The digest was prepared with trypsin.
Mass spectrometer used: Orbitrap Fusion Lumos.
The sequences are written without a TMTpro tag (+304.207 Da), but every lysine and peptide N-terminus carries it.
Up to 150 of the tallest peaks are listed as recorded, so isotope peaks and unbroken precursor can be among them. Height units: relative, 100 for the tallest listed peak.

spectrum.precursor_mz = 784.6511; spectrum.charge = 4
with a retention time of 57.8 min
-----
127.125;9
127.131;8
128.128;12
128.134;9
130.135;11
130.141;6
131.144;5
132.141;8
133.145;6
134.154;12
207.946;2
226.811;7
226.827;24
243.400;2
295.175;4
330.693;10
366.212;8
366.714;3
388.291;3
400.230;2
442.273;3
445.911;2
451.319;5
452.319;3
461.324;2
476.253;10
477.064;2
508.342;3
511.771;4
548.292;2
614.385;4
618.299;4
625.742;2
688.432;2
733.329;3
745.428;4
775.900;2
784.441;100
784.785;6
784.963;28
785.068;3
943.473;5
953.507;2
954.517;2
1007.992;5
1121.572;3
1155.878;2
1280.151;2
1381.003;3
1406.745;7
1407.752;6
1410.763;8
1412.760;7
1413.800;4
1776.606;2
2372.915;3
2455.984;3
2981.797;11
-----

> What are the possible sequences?
HFAAYGAVEGGKEYNTVDMSPQR
ID confidence: 0.99

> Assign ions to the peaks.
400.230: y3
618.299: y5
733.329: y6
943.473: y14^2
1007.992: y15^2
442.273: b1
295.175: b2^2
330.693: b3^2
366.212: b4^2
476.253: b6^2
511.771: b7^2
954.517: b13-H2O^2
127.125: reporter
127.131: reporter
128.128: reporter
128.134: reporter
130.135: reporter
130.141: reporter
131.144: reporter
132.141: reporter
133.145: reporter
134.154: reporter
366.714: b4^2 M+1

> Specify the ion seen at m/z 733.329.
Assignment for m/z 733.329: y6, i.e. the last 6 residues (DMSPQR), charge 1+.

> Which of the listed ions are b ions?
b1, b2, b3, b4, b6 and b7.

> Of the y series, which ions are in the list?
y3, y5, y6, y14 and y15.

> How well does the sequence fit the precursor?
The calculated m/z is 784.6508, so the error is +0.4 ppm.